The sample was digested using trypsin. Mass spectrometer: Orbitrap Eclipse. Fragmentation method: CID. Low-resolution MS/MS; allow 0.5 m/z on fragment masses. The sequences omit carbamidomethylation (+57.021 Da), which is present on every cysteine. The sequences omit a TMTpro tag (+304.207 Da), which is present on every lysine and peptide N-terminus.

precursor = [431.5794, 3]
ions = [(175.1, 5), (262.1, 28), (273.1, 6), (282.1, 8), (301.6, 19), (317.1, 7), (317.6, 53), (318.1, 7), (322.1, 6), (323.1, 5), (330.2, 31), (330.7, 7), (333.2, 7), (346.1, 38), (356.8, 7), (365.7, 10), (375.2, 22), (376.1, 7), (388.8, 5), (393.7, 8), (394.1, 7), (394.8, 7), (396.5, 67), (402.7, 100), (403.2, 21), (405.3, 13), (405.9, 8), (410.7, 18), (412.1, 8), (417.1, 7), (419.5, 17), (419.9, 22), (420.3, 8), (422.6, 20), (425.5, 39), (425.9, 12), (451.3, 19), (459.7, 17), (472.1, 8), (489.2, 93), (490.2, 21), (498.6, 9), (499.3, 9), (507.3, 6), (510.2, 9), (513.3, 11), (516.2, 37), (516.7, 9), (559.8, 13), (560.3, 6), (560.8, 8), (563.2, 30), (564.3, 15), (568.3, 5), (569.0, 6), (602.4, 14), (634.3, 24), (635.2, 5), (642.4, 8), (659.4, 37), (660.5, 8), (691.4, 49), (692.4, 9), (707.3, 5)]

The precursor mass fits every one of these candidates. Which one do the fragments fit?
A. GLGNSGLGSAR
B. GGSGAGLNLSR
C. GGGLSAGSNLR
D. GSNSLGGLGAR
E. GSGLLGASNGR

GGSGAGLNLSR, choice B.

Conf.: firm
Ions assigned:
175.1: y1
262.1: y2
301.6: y5 2+
317.6: b5 2+
330.2: y6 2+
346.1: b6 2+
365.7: y7 2+
375.2: y3
376.1: y3 M+1
402.7: b7 2+
425.9: precursor-H2O 3+
459.7: b8 2+
489.2: y4
490.2: y4 M+1
507.3: b9-H2O 2+
516.2: b9 2+
559.8: b10 2+
563.2: b4
602.4: y5
634.3: b5
635.2: b5 M+1
642.4: y6-NH3
659.4: y6
660.5: y6 M+1
691.4: b6
692.4: b6 M+1